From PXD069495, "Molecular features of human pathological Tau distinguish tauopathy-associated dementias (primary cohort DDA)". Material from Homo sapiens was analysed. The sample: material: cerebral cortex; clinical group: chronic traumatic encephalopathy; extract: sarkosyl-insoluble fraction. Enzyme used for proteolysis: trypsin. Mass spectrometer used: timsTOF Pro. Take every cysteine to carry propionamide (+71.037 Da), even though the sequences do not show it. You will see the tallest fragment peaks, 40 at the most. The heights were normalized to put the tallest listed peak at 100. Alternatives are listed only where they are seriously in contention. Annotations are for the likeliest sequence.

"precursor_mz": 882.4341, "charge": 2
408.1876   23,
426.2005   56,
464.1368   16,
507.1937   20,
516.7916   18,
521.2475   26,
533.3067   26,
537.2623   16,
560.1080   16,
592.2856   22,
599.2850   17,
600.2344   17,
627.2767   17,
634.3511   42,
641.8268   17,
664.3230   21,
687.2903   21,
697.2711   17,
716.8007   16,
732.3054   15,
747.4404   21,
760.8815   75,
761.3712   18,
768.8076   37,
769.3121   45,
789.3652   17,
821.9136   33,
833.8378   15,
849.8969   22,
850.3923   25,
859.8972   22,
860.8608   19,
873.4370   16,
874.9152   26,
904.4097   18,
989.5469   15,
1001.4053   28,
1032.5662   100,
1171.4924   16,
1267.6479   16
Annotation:
ion	m/z
b4-H2O	426.2005
y10++	516.7916
y5	533.3067
b5-H2O	600.2344
y6	634.3511
b6	732.3054
y7	747.4404
p-H2O++	873.4370
y10	1032.5662
Best candidate: EVNTCNPSTITGTLSR
Match confidence: 0.90
Competing matches: -
Chemical formula: C71H122N22O28S
Calculated monoisotopic mass: 1762.8520 Da
Precursor error: +1.0 ppm
Matched intensity: 30%
Protein: Adhesion G protein-coupled receptor B2 (ADGRB2, O60241)
Location: 1258-1273
Species: Homo sapiens
Measured neutral mass: 1762.854 Da